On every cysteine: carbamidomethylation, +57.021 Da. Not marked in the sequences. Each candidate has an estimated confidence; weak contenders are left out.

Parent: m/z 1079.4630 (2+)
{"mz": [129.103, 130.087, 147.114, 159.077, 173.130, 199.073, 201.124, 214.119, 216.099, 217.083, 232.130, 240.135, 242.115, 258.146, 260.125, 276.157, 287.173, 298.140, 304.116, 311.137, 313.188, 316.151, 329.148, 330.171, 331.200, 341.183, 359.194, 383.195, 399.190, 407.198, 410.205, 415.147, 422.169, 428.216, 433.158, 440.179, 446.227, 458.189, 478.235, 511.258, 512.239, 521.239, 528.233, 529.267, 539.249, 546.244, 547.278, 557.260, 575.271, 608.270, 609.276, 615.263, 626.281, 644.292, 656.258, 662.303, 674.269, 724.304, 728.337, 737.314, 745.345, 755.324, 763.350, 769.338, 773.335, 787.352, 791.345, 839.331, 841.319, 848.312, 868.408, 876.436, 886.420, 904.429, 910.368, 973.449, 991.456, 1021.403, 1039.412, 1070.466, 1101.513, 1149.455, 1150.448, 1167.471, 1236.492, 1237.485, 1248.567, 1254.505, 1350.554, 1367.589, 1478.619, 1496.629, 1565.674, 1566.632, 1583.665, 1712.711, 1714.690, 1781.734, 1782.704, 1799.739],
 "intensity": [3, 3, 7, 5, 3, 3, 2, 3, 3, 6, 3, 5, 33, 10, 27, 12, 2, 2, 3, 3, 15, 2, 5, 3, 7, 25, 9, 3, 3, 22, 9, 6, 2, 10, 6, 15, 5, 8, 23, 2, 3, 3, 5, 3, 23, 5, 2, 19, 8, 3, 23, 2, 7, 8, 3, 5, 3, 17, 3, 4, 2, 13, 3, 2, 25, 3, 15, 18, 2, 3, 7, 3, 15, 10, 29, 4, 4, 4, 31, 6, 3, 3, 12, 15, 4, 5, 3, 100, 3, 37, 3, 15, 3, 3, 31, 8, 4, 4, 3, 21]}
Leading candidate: TGTVSESEISQEADDMAMEK, 0.99
Molecular formula: C85H140N22O39S2 | Share of listed intensity explained: 81% | From protein: DNA repair protein XRCC4 (XRCC4, Q13426) | Location: 44-63 | Observed mass: 2156.911 Da | Residues whose order the peaks leave open: T1-G2
Fragment assignments:
mz,ion
147.114,y1
276.157,y2
407.198,y3
478.235,y4
609.276,y5
724.304,y6
839.331,y7
910.368,y8
1039.412,y9
1167.471,y10
1254.505,y11
1367.589,y12
1496.629,y13
1583.665,y14
1712.711,y15
1799.739,y16
159.077,b2
260.125,b3
359.194,b4
446.227,b5
575.271,b6
662.303,b7
791.345,b8
904.429,b9
991.456,b10
1248.567,b12
129.103,y1-H2O
130.087,y1-NH3
258.146,y2-H2O
1021.403,y9-H2O
1149.455,y10-H2O
1150.448,y10-NH3
1236.492,y11-H2O
1237.485,y11-NH3
1350.554,y12-NH3
1478.619,y13-H2O
1566.632,y14-NH3
1781.734,y16-H2O
1782.704,y16-NH3
242.115,b3-H2O
341.183,b4-H2O
428.216,b5-H2O
557.260,b6-H2O
644.292,b7-H2O
773.335,b8-H2O
886.420,b9-H2O
973.449,b10-H2O
1101.513,b11-H2O
232.130,a3
331.200,a4
547.278,a6
763.350,a8
876.436,a9
1070.466,precursor-H2O++
173.130,internal-TV-CO
199.073,internal-SE-H2O
201.124,internal-TV
216.099,internal-SQ
217.083,internal-SE
298.140,internal-VSE-H2O
304.116,internal-SES
311.137,internal-QEA-H2O
316.151,internal-VSE
329.148,internal-QEA
433.158,internal-SESE

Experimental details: Sample species: Homo sapiens. Peptide fragmentation: HCD.